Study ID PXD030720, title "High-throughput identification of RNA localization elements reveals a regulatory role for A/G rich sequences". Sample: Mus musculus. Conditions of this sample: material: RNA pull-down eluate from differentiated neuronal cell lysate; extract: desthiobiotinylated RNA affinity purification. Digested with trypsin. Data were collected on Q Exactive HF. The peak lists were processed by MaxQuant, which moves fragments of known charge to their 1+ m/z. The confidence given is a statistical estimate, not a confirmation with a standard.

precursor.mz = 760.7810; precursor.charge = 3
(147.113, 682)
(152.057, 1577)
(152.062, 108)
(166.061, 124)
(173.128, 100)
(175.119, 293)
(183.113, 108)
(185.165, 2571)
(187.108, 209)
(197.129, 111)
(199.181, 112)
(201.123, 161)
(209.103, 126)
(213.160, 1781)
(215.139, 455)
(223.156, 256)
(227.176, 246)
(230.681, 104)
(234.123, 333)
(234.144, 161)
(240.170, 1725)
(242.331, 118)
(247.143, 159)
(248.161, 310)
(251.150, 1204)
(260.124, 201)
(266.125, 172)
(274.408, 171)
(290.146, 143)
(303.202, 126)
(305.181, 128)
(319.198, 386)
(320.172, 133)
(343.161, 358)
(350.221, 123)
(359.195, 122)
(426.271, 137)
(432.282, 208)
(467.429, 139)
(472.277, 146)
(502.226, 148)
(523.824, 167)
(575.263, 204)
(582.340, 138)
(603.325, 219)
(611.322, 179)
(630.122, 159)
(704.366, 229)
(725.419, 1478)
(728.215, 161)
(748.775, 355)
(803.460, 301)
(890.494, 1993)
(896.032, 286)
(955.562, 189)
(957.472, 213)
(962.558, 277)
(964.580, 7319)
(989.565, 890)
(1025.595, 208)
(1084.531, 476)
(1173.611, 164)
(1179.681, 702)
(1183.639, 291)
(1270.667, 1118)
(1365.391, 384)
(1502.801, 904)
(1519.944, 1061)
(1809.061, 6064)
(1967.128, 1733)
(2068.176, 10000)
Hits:
1. VLTGTPLRPGVSIVSGNTVLATK, 99%
Calculated monoisotopic mass: 2279.3213 Da
Error: -0.0 ppm
Share of listed intensity explained: 54%
Cleavages seen: 11 of 22
From protein: Chromodomain-helicase-DNA-binding protein 8 (Chd8, Q09XV5)
Protein's organism: Mus musculus
Measured neutral mass: 2279.321 Da
Order not fixed by the main ion series: V1-L2, P6-I13, G16-V19
Labelled peaks: 2068.176 -> y21+, 1809.061 -> y18+, 185.165 -> a2+, 890.494 -> y9+, 213.160 -> b2+, 1967.128 -> y20+, 989.565 -> y10+, 147.113 -> y1+, 215.139 -> internal LT, 319.198 -> y3+, 248.161 -> y2+, 803.460 -> y8+, 896.032 -> y18-H2O++, 187.108 -> internal VS, 432.282 -> y4+, 1025.595 -> y21-H2O++, 260.124 -> internal TGT, 955.562 -> y19++, 201.123 -> internal SI, 472.277 -> b5+, 197.129 -> internal LT-H2O, 183.113 -> internal SI-H2O, 173.128 -> internal SI-CO